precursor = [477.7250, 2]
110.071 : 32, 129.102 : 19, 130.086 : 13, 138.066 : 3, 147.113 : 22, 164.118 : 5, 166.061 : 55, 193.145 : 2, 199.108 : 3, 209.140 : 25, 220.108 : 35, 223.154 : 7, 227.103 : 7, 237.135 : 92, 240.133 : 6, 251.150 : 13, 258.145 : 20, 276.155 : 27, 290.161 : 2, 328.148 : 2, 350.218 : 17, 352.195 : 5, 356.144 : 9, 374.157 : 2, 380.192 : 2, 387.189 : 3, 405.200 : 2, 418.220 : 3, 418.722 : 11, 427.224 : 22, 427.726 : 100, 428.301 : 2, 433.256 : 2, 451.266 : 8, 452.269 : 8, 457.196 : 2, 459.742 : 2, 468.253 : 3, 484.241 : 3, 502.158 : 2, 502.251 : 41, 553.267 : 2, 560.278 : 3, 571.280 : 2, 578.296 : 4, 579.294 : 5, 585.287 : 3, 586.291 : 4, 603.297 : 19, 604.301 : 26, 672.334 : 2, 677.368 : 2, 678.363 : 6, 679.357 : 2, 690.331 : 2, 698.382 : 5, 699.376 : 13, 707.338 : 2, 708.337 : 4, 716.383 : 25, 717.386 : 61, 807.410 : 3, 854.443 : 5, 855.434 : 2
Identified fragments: y1-H2O at 129.102, y1-NH3 at 130.086, y1 at 147.113, b2-H2O at 240.133, b2 at 258.145, y2 at 276.155, b3 at 387.189, y3 at 405.200
ID: EKEYEEK
Match confidence: 0.90
Modified residues: none
Elemental formula: C41H63N9O17
Precursor error: +1.3 ppm
Share of listed intensity explained: 13%
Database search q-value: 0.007
Observed mass: 953.435 Da
Residues the ladder does not order: E1-K2
Likely also present: VHLTPEEK/2 at m/z 476.76, with b2 at 237.135, b3 at 350.218, b4 at 451.266, y4 at 502.251, y5 at 603.297, y6 at 716.383

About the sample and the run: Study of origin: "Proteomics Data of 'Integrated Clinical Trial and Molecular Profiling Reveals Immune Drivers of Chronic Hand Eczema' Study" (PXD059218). Sample species: Homo sapiens. Proteins were subjected to digestion with trypsin. The mass spectrometer used was Orbitrap Exploris 480, with HCD as the fragmentation method.